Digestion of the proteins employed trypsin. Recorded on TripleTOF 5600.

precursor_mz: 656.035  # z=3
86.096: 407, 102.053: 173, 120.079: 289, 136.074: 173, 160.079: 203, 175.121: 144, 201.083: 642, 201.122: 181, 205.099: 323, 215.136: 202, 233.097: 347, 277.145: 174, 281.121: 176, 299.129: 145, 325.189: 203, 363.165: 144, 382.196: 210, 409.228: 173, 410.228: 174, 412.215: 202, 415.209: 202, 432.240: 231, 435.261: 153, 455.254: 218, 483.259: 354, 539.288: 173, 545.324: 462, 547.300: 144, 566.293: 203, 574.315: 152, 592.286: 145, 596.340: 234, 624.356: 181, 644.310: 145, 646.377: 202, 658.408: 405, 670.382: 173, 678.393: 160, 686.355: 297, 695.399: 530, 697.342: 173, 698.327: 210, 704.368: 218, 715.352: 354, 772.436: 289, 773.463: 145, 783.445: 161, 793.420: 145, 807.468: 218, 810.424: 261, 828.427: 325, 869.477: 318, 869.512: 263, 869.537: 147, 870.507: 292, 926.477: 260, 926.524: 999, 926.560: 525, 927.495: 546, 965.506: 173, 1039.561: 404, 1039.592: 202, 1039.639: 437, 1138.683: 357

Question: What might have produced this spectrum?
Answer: MTPSNIAIVLGPNLLWAR - high, 99%

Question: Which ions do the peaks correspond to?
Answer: L/I immonium at 86.096, y1 at 175.121, a2 at 205.099, b2 at 233.097, int PNL at 325.189, y3-NH3 at 415.209, y3 at 432.240, y7²⁺ at 435.261, y8-NH3²⁺ at 455.254, int PSNIA at 483.259, y4 at 545.324, int PSNIAI at 596.340, int PNLLW at 624.356, b6 at 644.310, y5 at 658.408, b7-H2O at 697.342, b7-NH3 at 698.327, b7 at 715.352, y6 at 772.436, b8-H2O at 810.424, b8 at 828.427, y7 at 869.512, y8 at 926.524, b9 at 927.495, y9 at 1039.592, y10 at 1138.683

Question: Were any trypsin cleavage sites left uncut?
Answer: Count: 0.